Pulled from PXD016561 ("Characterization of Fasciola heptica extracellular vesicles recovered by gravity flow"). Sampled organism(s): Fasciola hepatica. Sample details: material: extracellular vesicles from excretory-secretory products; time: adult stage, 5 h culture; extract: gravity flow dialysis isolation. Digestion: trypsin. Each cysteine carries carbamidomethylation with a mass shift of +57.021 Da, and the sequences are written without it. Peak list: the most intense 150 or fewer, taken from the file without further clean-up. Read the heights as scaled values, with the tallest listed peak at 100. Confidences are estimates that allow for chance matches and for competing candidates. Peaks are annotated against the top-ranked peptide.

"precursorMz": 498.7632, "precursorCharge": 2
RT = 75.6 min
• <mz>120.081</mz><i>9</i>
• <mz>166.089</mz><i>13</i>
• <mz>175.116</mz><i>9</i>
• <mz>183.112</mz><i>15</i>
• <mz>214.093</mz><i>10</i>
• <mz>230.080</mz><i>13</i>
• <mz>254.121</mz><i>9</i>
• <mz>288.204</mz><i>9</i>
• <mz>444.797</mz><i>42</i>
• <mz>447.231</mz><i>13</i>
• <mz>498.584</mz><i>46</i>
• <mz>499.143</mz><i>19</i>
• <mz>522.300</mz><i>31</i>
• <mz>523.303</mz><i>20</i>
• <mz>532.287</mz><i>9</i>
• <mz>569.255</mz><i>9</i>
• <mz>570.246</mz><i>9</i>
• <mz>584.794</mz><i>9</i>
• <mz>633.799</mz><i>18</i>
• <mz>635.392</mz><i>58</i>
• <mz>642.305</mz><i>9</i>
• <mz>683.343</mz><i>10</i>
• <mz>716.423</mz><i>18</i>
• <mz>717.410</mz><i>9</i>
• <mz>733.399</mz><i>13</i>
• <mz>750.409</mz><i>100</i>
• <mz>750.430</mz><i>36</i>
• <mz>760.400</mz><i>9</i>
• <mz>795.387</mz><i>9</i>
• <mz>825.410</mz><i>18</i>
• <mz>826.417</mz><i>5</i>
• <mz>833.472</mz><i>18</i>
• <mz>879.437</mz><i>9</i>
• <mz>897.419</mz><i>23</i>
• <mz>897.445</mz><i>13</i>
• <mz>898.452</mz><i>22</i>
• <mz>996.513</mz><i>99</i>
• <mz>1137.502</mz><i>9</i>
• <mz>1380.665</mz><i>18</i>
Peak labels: 750.41: y6, 996.51: precursor, 635.39: y5, 522.30: y4, 523.30: y4 isotope, 183.11: b2-CH4SO, 733.40: y6-NH3, 897.45: y7, 120.08: immonium F, 175.12: y1, 288.20: y2, 879.44: y7-H2O
Possible peptides:
- VM[+15.9949]DLSFIR (firm)
Mods: oxidation on M2
Formula: C44H73N11O13S
Calculated mass: 995.5110 Da
Bond coverage: 6 of 7
Precursor neutral mass: 995.512 Da
Order taken from the database: S5-F6